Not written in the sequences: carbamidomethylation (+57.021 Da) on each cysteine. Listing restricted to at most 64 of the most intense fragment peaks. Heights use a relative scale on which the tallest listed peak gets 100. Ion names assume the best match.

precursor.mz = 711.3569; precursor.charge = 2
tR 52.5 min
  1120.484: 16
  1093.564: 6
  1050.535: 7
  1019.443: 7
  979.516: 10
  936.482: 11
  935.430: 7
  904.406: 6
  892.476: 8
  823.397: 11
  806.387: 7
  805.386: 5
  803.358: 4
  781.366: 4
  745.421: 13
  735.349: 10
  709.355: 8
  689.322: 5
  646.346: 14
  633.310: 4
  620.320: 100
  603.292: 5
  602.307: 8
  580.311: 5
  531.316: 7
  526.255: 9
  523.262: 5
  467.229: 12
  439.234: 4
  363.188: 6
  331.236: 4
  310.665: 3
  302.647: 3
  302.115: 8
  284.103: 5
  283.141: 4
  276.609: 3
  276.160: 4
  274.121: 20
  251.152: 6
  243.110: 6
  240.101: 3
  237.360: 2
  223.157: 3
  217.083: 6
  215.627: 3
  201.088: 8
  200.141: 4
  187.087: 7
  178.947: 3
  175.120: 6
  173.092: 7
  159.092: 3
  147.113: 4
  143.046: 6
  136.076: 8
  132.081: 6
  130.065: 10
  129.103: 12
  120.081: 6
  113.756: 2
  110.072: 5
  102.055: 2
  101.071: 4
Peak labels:
| m/z | ion |
|---|---|
| 147.113 | y1+ |
| 331.236 | y3+ |
| 531.316 | y5+ |
| 646.346 | y6+ |
| 745.421 | y7+ |
| 892.476 | y8+ |
| 979.516 | y9+ |
| 1093.564 | y10+ |
| 201.088 | b2+ |
| 129.103 | y1-H2O+ |
| 200.141 | y2-H2O+ |
| 602.307 | y11-H2O++ |
| 173.092 | a2+ |
| 101.071 | imm(Q) |
| 102.055 | imm(E) |
| 120.081 | imm(F) |
Potential peptides:
1. AEQNSFVDAELAK (99%)
Modifications: none | Molecular formula: C61H96N16O23 | Theoretical neutral mass: 1420.6834 Da | Matched intensity: 23% | Cleavage: one end was not made by the enzyme

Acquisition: Proteins were digested with trypsin. Fragmentation by HCD; spectra measured on Orbitrap Fusion Lumos.